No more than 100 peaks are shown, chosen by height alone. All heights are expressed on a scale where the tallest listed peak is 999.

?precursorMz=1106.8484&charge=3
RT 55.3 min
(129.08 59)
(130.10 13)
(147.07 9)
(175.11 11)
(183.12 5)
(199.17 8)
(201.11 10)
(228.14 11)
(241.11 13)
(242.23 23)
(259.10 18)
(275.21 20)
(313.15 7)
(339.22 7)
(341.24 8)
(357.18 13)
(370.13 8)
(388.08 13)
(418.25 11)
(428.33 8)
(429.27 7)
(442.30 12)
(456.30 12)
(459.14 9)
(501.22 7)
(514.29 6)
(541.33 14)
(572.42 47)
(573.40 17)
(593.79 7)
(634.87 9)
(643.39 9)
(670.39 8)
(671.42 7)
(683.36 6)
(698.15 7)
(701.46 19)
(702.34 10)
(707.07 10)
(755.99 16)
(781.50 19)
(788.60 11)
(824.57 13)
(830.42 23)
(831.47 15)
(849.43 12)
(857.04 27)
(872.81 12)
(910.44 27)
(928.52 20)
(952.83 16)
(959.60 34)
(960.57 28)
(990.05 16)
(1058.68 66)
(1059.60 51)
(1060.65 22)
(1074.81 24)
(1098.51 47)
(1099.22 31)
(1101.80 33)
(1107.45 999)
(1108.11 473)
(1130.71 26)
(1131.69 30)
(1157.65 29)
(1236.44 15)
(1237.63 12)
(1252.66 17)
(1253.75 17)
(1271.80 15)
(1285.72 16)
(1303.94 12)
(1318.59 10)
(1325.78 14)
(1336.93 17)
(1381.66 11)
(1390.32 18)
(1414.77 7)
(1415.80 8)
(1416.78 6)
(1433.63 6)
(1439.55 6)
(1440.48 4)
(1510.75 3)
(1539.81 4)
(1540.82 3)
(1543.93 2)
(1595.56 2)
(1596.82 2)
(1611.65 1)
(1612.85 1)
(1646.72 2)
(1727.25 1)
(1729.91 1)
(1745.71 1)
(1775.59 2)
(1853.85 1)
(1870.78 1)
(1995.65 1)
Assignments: 147.07 (y1); 275.21 (y2); 572.42 (y5); 701.46 (y6); 830.42 (y7); 959.60 (y8); 1058.68 (y9); 1157.65 (y10); 1285.72 (y11); 643.39 (y11^2+); 1414.77 (y12); 1543.93 (y13); 872.81 (y15^2+); 1130.71 (y19^2+); 1439.55 (y24^2+); 242.23 (b2); 313.15 (b3); 442.30 (b4); 541.33 (b5); 670.39 (b6); 928.52 (b8); 788.60 (b13^2+); 1646.72 (b14); 952.83 (b16^2+); 129.08 (y1-H2O); 683.36 (y6-H2O); 781.50 (b7-H2O); 910.44 (b8-H2O); 573.40 (y5 isotope); 702.34 (y6 isotope); 831.47 (y7 isotope)
Top candidate: IKAEVEEEMEEEEAEEEQVVEEEPTVKK, 0.99
Mods: none
Molecular formula: C139H224N32O59S
Calculated mass: 3317.5232 Da
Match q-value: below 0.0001
Protein: Nucleolar protein 58 (Nop58, Q6DFW4)
Taxon: Mus musculus
Neutral mass: 3317.523 Da
Stretches of unproven order: I1-K2, P24-V26

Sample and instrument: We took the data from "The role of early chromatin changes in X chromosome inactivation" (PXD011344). Source organism: Mus musculus. The sample: strain: TX1072 female embryonic stem cell line or derived clone; material: embryonic stem cell nuclear extract; extract: anti-FLAG immunoprecipitation, on-bead digest. Proteins were subjected to digestion with trypsin. Fragmentation: HCD; instrument: Orbitrap Fusion. Fragments were measured at unit resolution, so match them within 0.5 m/z.